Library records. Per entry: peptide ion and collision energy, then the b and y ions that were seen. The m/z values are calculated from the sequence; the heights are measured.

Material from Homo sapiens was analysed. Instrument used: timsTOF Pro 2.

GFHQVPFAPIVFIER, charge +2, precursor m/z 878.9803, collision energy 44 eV
304.162 32 y2
342.156 48 b3
470.215 90 b4
564.314 19 y4
569.283 100 b5
666.336 25 b6
776.466 10 y6
873.519 58 y7
884.441 33 b8
944.556 23 y8
1094.578 18 b10
1188.678 67 y10
1287.746 53 y11
1415.805 21 y12

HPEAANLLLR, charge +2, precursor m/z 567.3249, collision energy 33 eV
235.119 42 b2
401.287 25 y3
435.199 61 b4
514.371 25 y4
620.279 31 b6
628.414 28 y5
699.451 58 y6
733.363 100 b7
770.488 71 y7
899.531 48 y8
996.584 64 y9

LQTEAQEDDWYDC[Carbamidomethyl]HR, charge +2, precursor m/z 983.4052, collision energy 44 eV
242.150 13 b2
312.178 72 y2
343.198 100 b3
472.209 90 y3
472.240 45 b4
543.277 33 b5
587.235 68 y4
671.336 69 b6
750.299 78 y5
800.378 42 b7
915.405 99 b8
936.378 82 y6
1030.432 28 b9
1051.405 74 y7
1166.432 51 y8
1295.475 38 y9
1379.575 55 b11
1423.533 71 y10
1494.570 47 y11
1623.613 53 y12

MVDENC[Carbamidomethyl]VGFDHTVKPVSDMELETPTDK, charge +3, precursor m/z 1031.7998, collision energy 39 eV
460.240 42 y4
475.186 43 b4
561.288 32 y5
589.229 34 b5
795.390 46 y14++
816.861 37 b14++
848.328 14 b7
932.457 69 y8
963.977 20 y17++
1021.491 100 y18++
1052.418 29 b9
1063.498 71 y9
1310.107 11 y23++
1317.580 25 b23++
1366.106 45 b24++
1374.628 40 y24++
1461.678 78 y13

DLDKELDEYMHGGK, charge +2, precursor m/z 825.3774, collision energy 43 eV
261.156 37 y3
344.145 25 b3
398.215 39 y4
529.255 61 y5
601.283 100 b5
692.318 34 y6
714.367 28 b6
821.361 32 y7
829.394 37 b7
936.388 37 y8
958.436 39 b8
1049.472 32 y9
1178.515 39 y10
1252.540 29 b10
1421.637 22 y12